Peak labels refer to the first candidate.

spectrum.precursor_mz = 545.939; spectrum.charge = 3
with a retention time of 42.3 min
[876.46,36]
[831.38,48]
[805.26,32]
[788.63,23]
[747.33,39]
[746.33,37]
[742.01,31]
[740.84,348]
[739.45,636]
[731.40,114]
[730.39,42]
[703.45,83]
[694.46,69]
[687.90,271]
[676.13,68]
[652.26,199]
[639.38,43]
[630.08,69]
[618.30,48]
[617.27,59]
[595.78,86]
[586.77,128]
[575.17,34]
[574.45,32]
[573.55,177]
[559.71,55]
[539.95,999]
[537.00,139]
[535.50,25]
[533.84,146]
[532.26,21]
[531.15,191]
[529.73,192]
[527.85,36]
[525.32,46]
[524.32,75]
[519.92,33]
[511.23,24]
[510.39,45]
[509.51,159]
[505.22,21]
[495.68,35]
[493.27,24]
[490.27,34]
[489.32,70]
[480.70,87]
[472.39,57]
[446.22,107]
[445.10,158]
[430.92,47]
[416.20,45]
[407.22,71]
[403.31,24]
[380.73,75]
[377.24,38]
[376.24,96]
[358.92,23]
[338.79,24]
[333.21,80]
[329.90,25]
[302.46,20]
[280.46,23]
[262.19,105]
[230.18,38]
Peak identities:
- 262.19: y(2)
- 333.21: y(3)
- 338.79: y(6)^2+
- 403.31: y(7)^2+
- 489.32: y(9)^2+
- 531.15: b(8)^2+
- 539.95: parent-H2O^3+
- 586.77: b(9)-H2O^2+
- 595.78: b(9)^2+
- 639.38: y(12)^2+
- 652.26: b(10)^2+
- 687.90: b(11)^2+
- 731.40: b(12)^2+
- 831.38: b(6)
- 876.46: y(8)
Candidates, best first:
1. [+229.1629]-EGQDTAETEIASR (99%)
PTMs: a TMT 6/10/11-plex tag on the N-terminus; Formula: C63[13C]4H111N18[15N]O28; Calculated monoisotopic mass: 1634.7950 Da; Cleavages seen: 10 of 12; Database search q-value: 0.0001; From protein: MKIAA0044 protein (Ppp2r5c, Q6ZQK4); Residues: 40-52; Taxon: Mus musculus; Neutral mass: 1634.795 Da; Residues whose order the peaks leave open: G2-D4

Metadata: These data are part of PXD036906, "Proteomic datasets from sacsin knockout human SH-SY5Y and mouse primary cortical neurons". Taxon: Mus musculus. Digestion: trypsin. The spectra were recorded with CID fragmentation. MS2 resolution: low (0.5 m/z tolerance).